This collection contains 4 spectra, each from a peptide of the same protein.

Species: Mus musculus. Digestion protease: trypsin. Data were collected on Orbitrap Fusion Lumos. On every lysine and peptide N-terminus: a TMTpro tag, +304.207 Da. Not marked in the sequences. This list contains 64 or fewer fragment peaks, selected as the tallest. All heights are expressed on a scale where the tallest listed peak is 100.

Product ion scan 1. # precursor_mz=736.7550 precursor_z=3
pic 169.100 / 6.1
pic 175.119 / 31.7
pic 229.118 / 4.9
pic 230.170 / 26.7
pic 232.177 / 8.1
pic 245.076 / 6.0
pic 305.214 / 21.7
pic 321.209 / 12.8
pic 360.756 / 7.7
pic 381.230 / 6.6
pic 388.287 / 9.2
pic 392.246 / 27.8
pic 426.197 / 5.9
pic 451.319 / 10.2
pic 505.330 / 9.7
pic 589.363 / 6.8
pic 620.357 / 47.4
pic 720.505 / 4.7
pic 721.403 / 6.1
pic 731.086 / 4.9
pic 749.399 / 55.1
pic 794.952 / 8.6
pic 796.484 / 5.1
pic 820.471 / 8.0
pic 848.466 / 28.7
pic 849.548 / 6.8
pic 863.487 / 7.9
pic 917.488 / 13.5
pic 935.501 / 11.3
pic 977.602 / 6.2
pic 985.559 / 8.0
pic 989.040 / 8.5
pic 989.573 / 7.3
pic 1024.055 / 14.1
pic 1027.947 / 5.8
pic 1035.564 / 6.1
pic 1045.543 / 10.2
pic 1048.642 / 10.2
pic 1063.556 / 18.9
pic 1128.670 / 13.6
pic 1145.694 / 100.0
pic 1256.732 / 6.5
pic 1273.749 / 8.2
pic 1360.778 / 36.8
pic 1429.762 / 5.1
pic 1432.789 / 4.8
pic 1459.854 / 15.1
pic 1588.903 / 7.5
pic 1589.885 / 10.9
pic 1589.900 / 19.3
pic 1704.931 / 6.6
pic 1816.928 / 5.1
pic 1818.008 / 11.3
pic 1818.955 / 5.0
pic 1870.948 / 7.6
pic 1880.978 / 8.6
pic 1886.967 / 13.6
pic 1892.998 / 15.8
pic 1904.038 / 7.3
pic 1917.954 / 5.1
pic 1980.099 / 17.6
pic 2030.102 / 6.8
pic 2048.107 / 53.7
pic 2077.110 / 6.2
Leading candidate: SLDEVSQPAQELKR
Confidence: firm, 99%
Close rivals: none
Peak annotations:
pic 169.100 / 6.1 ?
pic 175.119 / 31.7 y1
pic 229.118 / 4.9 internal LD
pic 230.170 / 26.7 ?
pic 232.177 / 8.1 ?
pic 245.076 / 6.0 internal DE
pic 305.214 / 21.7 tag ion
pic 321.209 / 12.8 ?
pic 360.756 / 7.7 y3++
pic 381.230 / 6.6 ?
pic 388.287 / 9.2 ?
pic 392.246 / 27.8 b1
pic 426.197 / 5.9 internal PAQE
pic 451.319 / 10.2 ?
pic 505.330 / 9.7 b2
pic 589.363 / 6.8 ?
pic 620.357 / 47.4 b3
pic 720.505 / 4.7 y3
pic 721.403 / 6.1 a4
pic 731.086 / 4.9 ?
pic 749.399 / 55.1 b4
pic 794.952 / 8.6 y11++
pic 796.484 / 5.1 ?
pic 820.471 / 8.0 a5
pic 848.466 / 28.7 b5
pic 849.548 / 6.8 y4
pic 863.487 / 7.9 ?
pic 917.488 / 13.5 b6-H2O
pic 935.501 / 11.3 b6
pic 977.602 / 6.2 y5
pic 985.559 / 8.0 ?
pic 989.040 / 8.5 ?
pic 989.573 / 7.3 ?
pic 1024.055 / 14.1 ?
pic 1027.947 / 5.8 ?
pic 1035.564 / 6.1 a7
pic 1045.543 / 10.2 b7-H2O
pic 1048.642 / 10.2 y6
pic 1063.556 / 18.9 b7
pic 1128.670 / 13.6 y7-NH3
pic 1145.694 / 100.0 y7
pic 1256.732 / 6.5 y8-NH3
pic 1273.749 / 8.2 y8
pic 1360.778 / 36.8 y9
pic 1429.762 / 5.1 ?
pic 1432.789 / 4.8 ?
pic 1459.854 / 15.1 y10
pic 1588.903 / 7.5 y11
pic 1589.885 / 10.9 ?
pic 1589.900 / 19.3 ?
pic 1704.931 / 6.6 ?
pic 1816.928 / 5.1 ?
pic 1818.008 / 11.3 ?
pic 1818.955 / 5.0 ?
pic 1870.948 / 7.6 ?
pic 1880.978 / 8.6 ?
pic 1886.967 / 13.6 ?
pic 1892.998 / 15.8 ?
pic 1904.038 / 7.3 ?
pic 1917.954 / 5.1 ?
pic 1980.099 / 17.6 ?
pic 2030.102 / 6.8 ?
pic 2048.107 / 53.7 ?
pic 2077.110 / 6.2 ?

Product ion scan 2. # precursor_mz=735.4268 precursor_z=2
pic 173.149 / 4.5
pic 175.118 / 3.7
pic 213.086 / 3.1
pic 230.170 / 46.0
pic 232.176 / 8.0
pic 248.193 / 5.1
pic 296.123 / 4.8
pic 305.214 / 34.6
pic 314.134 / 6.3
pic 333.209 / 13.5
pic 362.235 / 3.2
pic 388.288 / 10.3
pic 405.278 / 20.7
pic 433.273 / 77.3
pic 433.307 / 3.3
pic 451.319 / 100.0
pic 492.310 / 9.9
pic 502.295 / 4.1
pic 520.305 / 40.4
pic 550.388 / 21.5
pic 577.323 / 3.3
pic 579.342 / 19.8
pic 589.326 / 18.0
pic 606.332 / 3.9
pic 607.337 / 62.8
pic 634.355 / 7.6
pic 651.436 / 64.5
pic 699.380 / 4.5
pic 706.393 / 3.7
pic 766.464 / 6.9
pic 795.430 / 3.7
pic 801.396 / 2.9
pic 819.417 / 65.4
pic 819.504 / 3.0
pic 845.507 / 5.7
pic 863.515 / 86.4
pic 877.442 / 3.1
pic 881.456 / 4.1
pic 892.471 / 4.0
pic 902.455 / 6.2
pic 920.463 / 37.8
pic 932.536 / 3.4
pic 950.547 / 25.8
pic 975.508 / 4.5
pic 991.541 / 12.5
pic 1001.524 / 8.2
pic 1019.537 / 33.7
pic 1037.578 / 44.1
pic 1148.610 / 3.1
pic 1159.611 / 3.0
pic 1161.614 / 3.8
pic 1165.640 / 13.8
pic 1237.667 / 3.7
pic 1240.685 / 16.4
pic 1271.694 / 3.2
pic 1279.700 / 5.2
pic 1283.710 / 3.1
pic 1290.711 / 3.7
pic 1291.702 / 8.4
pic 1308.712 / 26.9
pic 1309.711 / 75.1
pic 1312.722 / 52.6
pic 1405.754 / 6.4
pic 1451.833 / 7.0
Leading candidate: QSSPDTVK
Confidence: firm, 99%
Close rivals: none
Peak annotations:
pic 173.149 / 4.5 ?
pic 175.118 / 3.7 ?
pic 213.086 / 3.1 internal PD
pic 230.170 / 46.0 ?
pic 232.176 / 8.0 ?
pic 248.193 / 5.1 ?
pic 296.123 / 4.8 internal PDT-H2O
pic 305.214 / 34.6 tag ion
pic 314.134 / 6.3 internal PDT
pic 333.209 / 13.5 ?
pic 362.235 / 3.2 ?
pic 388.288 / 10.3 ?
pic 405.278 / 20.7 a1
pic 433.273 / 77.3 b1
pic 433.307 / 3.3 y1-H2O
pic 451.319 / 100.0 y1
pic 492.310 / 9.9 a2
pic 502.295 / 4.1 b2-H2O
pic 520.305 / 40.4 b2
pic 550.388 / 21.5 y2
pic 577.323 / 3.3 ?
pic 579.342 / 19.8 a3
pic 589.326 / 18.0 b3-H2O
pic 606.332 / 3.9 ?
pic 607.337 / 62.8 b3
pic 634.355 / 7.6 ?
pic 651.436 / 64.5 y3
pic 699.380 / 4.5 ?
pic 706.393 / 3.7 ?
pic 766.464 / 6.9 y4
pic 795.430 / 3.7 ?
pic 801.396 / 2.9 ?
pic 819.417 / 65.4 b5
pic 819.504 / 3.0 ?
pic 845.507 / 5.7 y5-H2O
pic 863.515 / 86.4 y5
pic 877.442 / 3.1 ?
pic 881.456 / 4.1 ?
pic 892.471 / 4.0 a6
pic 902.455 / 6.2 b6-H2O
pic 920.463 / 37.8 b6
pic 932.536 / 3.4 y6-H2O
pic 950.547 / 25.8 y6
pic 975.508 / 4.5 ?
pic 991.541 / 12.5 a7
pic 1001.524 / 8.2 b7-H2O
pic 1019.537 / 33.7 b7
pic 1037.578 / 44.1 y7
pic 1148.610 / 3.1 ?
pic 1159.611 / 3.0 ?
pic 1161.614 / 3.8 ?
pic 1165.640 / 13.8 ?
pic 1237.667 / 3.7 ?
pic 1240.685 / 16.4 ?
pic 1271.694 / 3.2 ?
pic 1279.700 / 5.2 ?
pic 1283.710 / 3.1 ?
pic 1290.711 / 3.7 ?
pic 1291.702 / 8.4 ?
pic 1308.712 / 26.9 ?
pic 1309.711 / 75.1 ?
pic 1312.722 / 52.6 ?
pic 1405.754 / 6.4 ?
pic 1451.833 / 7.0 ?

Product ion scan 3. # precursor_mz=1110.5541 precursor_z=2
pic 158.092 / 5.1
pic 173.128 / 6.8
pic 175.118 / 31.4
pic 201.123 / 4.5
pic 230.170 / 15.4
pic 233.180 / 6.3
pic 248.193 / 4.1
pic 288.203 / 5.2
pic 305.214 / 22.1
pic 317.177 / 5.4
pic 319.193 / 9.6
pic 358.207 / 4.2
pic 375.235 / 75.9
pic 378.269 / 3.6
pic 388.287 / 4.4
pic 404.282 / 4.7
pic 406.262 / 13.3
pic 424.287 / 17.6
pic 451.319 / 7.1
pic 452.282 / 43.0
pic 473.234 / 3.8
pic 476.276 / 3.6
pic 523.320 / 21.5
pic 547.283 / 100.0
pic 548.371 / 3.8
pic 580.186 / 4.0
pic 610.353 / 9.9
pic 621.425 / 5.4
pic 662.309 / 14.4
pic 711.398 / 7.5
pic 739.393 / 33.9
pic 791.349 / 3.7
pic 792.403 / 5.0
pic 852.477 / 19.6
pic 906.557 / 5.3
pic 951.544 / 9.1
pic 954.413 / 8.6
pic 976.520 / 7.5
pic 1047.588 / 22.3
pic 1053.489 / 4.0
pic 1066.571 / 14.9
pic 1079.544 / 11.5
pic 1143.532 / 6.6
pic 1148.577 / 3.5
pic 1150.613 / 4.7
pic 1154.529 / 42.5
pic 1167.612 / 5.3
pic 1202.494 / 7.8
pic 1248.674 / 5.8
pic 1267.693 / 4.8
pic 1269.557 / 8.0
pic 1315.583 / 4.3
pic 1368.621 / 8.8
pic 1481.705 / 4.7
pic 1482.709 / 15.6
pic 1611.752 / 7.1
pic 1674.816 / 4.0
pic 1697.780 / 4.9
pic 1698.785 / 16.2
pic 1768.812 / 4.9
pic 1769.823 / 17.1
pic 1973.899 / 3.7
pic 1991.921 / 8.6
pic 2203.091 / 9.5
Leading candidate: FASEIVDTVYEDGDSIR
Confidence: firm, 99%
Close rivals: none
Peak annotations:
pic 158.092 / 5.1 y1-NH3
pic 173.128 / 6.8 internal TV-CO
pic 175.118 / 31.4 y1
pic 201.123 / 4.5 internal TV
pic 230.170 / 15.4 ?
pic 233.180 / 6.3 ?
pic 248.193 / 4.1 ?
pic 288.203 / 5.2 y2
pic 305.214 / 22.1 tag ion
pic 317.177 / 5.4 ?
pic 319.193 / 9.6 ?
pic 358.207 / 4.2 y3-NH3
pic 375.235 / 75.9 y3
pic 378.269 / 3.6 ?
pic 388.287 / 4.4 ?
pic 404.282 / 4.7 ?
pic 406.262 / 13.3 ?
pic 424.287 / 17.6 a1
pic 451.319 / 7.1 ?
pic 452.282 / 43.0 b1
pic 473.234 / 3.8 y4-NH3
pic 476.276 / 3.6 ?
pic 523.320 / 21.5 b2
pic 547.283 / 100.0 y5
pic 548.371 / 3.8 ?
pic 580.186 / 4.0 ?
pic 610.353 / 9.9 b3
pic 621.425 / 5.4 ?
pic 662.309 / 14.4 y6
pic 711.398 / 7.5 a4
pic 739.393 / 33.9 b4
pic 791.349 / 3.7 y7
pic 792.403 / 5.0 ?
pic 852.477 / 19.6 b5
pic 906.557 / 5.3 ?
pic 951.544 / 9.1 b6
pic 954.413 / 8.6 y8
pic 976.520 / 7.5 ?
pic 1047.588 / 22.3 ?
pic 1053.489 / 4.0 y9
pic 1066.571 / 14.9 b7
pic 1079.544 / 11.5 ?
pic 1143.532 / 6.6 ?
pic 1148.577 / 3.5 ?
pic 1150.613 / 4.7 ?
pic 1154.529 / 42.5 y10
pic 1167.612 / 5.3 b8
pic 1202.494 / 7.8 ?
pic 1248.674 / 5.8 b9-H2O
pic 1267.693 / 4.8 ?
pic 1269.557 / 8.0 y11
pic 1315.583 / 4.3 ?
pic 1368.621 / 8.8 y12
pic 1481.705 / 4.7 y13
pic 1482.709 / 15.6 ?
pic 1611.752 / 7.1 ?
pic 1674.816 / 4.0 ?
pic 1697.780 / 4.9 y15
pic 1698.785 / 16.2 ?
pic 1768.812 / 4.9 y16
pic 1769.823 / 17.1 ?
pic 1973.899 / 3.7 ?
pic 1991.921 / 8.6 ?
pic 2203.091 / 9.5 ?

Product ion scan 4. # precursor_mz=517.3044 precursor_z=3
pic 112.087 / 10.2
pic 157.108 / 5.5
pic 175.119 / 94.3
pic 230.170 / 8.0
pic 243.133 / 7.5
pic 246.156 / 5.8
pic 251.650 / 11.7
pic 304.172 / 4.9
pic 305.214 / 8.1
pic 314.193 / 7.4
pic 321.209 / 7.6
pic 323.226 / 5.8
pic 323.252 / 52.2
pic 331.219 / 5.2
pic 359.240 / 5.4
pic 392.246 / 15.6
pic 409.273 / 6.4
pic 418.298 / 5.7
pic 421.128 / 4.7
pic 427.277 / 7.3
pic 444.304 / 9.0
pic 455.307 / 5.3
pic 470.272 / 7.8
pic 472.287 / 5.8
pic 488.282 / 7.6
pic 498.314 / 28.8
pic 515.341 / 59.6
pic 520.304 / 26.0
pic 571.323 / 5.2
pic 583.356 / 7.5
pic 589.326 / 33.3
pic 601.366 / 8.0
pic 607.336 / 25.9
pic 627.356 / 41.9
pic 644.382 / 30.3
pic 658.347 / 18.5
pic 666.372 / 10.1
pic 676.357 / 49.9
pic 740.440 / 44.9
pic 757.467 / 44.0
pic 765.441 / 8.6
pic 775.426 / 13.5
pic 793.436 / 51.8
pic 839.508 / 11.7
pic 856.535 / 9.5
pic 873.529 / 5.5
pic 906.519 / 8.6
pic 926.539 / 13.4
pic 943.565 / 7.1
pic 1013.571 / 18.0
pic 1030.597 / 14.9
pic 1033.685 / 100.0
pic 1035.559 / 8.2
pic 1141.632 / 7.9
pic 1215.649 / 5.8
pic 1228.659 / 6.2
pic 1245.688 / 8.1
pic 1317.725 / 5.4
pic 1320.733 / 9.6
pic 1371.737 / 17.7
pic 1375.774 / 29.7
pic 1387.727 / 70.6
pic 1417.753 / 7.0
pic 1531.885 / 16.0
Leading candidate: SQSSVLEAIRR
Confidence: firm, 99%
Close rivals: none
Peak annotations:
pic 112.087 / 10.2 imm(R-NH3)
pic 157.108 / 5.5 y1-H2O
pic 175.119 / 94.3 y1
pic 230.170 / 8.0 ?
pic 243.133 / 7.5 internal LE
pic 246.156 / 5.8 ?
pic 251.650 / 11.7 ?
pic 304.172 / 4.9 ?
pic 305.214 / 8.1 tag ion
pic 314.193 / 7.4 y2-NH3
pic 321.209 / 7.6 ?
pic 323.226 / 5.8 ?
pic 323.252 / 52.2 ?
pic 331.219 / 5.2 y2
pic 359.240 / 5.4 ?
pic 392.246 / 15.6 b1
pic 409.273 / 6.4 ?
pic 418.298 / 5.7 ?
pic 421.128 / 4.7 ?
pic 427.277 / 7.3 y3-NH3
pic 444.304 / 9.0 y3
pic 455.307 / 5.3 ?
pic 470.272 / 7.8 internal EAIR
pic 472.287 / 5.8 y8++
pic 488.282 / 7.6 ?
pic 498.314 / 28.8 y4-NH3
pic 515.341 / 59.6 y4
pic 520.304 / 26.0 b2
pic 571.323 / 5.2 y10-NH3++
pic 583.356 / 7.5 ?
pic 589.326 / 33.3 b3-H2O
pic 601.366 / 8.0 ?
pic 607.336 / 25.9 b3
pic 627.356 / 41.9 y5-NH3
pic 644.382 / 30.3 y5
pic 658.347 / 18.5 ?
pic 666.372 / 10.1 ?
pic 676.357 / 49.9 b4-H2O
pic 740.440 / 44.9 y6-NH3
pic 757.467 / 44.0 y6
pic 765.441 / 8.6 a5
pic 775.426 / 13.5 b5-H2O
pic 793.436 / 51.8 b5
pic 839.508 / 11.7 y7-NH3
pic 856.535 / 9.5 y7
pic 873.529 / 5.5 ?
pic 906.519 / 8.6 b6
pic 926.539 / 13.4 y8-NH3
pic 943.565 / 7.1 y8
pic 1013.571 / 18.0 y9-NH3
pic 1030.597 / 14.9 y9
pic 1033.685 / 100.0 ?
pic 1035.559 / 8.2 b7
pic 1141.632 / 7.9 y10-NH3
pic 1215.649 / 5.8 ?
pic 1228.659 / 6.2 ?
pic 1245.688 / 8.1 ?
pic 1317.725 / 5.4 ?
pic 1320.733 / 9.6 ?
pic 1371.737 / 17.7 ?
pic 1375.774 / 29.7 b10
pic 1387.727 / 70.6 ?
pic 1417.753 / 7.0 ?
pic 1531.885 / 16.0 ?

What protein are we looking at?
Collagen alpha-3(VI) chain (Col6a3, E9PWQ3).